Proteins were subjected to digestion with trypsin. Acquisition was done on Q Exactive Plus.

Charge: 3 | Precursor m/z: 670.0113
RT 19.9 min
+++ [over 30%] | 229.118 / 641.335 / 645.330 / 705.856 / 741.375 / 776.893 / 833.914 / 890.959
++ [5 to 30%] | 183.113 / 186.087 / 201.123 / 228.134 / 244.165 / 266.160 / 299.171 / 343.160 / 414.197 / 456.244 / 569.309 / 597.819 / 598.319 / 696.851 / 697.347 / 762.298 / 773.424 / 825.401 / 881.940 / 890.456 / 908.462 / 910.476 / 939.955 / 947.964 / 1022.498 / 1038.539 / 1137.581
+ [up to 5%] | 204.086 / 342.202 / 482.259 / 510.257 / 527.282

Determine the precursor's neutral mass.
A neutral mass of 2007.012 Da follows from (m/z − 1.00728) × 3.

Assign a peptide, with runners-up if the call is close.
LDLNAAESGVQHKPSQTGR
Confidence: confident

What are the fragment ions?
m/z 645.330: y6
m/z 773.424: y7
m/z 910.476: y8
m/z 1038.539: y9
m/z 569.309: y10^2
m/z 597.819: y11^2
m/z 641.335: y12^2
m/z 705.856: y13^2
m/z 741.375: y14^2
m/z 776.893: y15^2
m/z 833.914: y16^2
m/z 890.456: y17^2
m/z 947.964: y18^2
m/z 229.118: b2
m/z 342.202: b3
m/z 456.244: b4
m/z 527.282: b5
m/z 598.319: b6
m/z 696.851: y13-H2O^2
m/z 697.347: y13-NH3^2
m/z 825.401: y16-NH3^2
m/z 881.940: y17-NH3^2
m/z 510.257: b5-NH3
m/z 201.123: a2
m/z 186.087: int. NA
m/z 228.134: int. LN
m/z 266.160: int. HK
m/z 299.171: int. LNA
m/z 343.160: int. DLN
m/z 414.197: int. DLNA
m/z 890.959: y17^2 M+1

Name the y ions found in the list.
y6, y7, y8, y9, y10, y11, y12, y13, y14, y15, y16, y17 and y18.